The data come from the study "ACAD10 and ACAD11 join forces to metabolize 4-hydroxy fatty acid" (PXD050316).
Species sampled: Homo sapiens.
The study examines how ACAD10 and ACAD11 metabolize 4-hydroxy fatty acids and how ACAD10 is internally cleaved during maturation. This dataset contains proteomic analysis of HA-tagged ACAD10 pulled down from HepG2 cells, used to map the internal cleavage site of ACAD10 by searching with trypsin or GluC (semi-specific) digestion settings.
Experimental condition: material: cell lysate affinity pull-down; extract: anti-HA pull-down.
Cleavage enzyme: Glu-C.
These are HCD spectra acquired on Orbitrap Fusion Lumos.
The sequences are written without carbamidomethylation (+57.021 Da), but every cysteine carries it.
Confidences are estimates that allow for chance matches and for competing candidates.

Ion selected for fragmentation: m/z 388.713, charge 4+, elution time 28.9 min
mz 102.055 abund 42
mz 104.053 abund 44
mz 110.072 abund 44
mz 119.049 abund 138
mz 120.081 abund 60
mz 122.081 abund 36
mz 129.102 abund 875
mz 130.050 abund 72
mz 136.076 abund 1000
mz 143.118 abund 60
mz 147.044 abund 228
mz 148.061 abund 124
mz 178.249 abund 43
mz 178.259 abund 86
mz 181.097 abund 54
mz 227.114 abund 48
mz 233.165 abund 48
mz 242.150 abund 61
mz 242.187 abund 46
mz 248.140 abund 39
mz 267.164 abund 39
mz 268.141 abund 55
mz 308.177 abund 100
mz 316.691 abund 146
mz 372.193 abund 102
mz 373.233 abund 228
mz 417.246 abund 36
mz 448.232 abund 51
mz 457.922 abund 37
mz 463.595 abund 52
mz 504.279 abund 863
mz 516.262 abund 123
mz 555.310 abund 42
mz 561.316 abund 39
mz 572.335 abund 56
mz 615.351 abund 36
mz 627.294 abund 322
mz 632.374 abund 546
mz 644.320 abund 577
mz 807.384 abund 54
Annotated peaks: 148.061 [y1]; 417.246 [y3]; 504.279 [y4]; 632.374 [y5]; 316.691 [y5++]; 373.233 [y6++]; 463.595 [y11+++]; 448.232 [b3]; 561.316 [b4]; 807.384 [b6]; 130.050 [y1-H2O]; 615.351 [y5-NH3]; 308.177 [y5-NH3++]; 242.187 [int IK]; 516.262 [int RLMD]; 102.055 [imm(E)]; 104.053 [imm(M)]; 136.076 [imm(Y)]
Best hit: YQRLMDIKSRLE
Posterior probability: 0.99
Explained intensity: 54%
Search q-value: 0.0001
Protein: Keratin, type I cytoskeletal 19 (KRT19, P08727)
Species: Homo sapiens